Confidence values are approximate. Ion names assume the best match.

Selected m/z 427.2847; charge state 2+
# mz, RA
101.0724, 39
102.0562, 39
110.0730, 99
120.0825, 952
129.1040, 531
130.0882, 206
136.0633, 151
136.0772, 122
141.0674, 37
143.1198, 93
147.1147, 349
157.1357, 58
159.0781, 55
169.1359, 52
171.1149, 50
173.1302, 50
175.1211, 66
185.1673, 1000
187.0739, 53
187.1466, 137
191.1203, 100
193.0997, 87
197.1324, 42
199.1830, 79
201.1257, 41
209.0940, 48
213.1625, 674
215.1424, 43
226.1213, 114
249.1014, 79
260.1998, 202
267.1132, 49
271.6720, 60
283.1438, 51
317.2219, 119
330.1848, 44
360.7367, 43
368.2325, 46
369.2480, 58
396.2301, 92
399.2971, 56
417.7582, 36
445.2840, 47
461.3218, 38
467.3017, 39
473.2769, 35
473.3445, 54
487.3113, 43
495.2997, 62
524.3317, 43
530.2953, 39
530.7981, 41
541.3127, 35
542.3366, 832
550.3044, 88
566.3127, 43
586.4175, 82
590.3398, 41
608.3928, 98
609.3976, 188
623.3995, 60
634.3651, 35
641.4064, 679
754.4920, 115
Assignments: imm(Q) (101.0724), y1-H2O (129.1040), y1-NH3 (130.0882), int GL-CO (143.1198), y1 (147.1147), int VP-CO (169.1359), int GL (171.1149), a2 (185.1673), int VP (197.1324), b2 (213.1625), int PQ (226.1213), y2 (260.1998), y5^2+ (271.6720), int PQG (283.1438), y3 (317.2219), int PQGL (396.2301), y4 (445.2840), y5 (542.3366), y6 (641.4064), y7 (754.4920)
Sequence: VIVPQGLK
Reliability: 0.99
Modified residues: none | Molecular formula: C40H72N10O10 | Error: +13.5 ppm | Matched intensity: 59% | Bonds covered: 7 of 7 | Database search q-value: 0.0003 | Precursor neutral mass: 852.555 Da | Residues the ladder does not order: none

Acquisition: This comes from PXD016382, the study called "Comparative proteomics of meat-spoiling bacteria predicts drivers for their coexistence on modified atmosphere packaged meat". Experimental condition: material: bacterial cells; medium: meat simulation medium; time: exponential growth phase. Peptides were generated by digestion with trypsin. Instrument and fragmentation method: Q Exactive HF-X, HCD.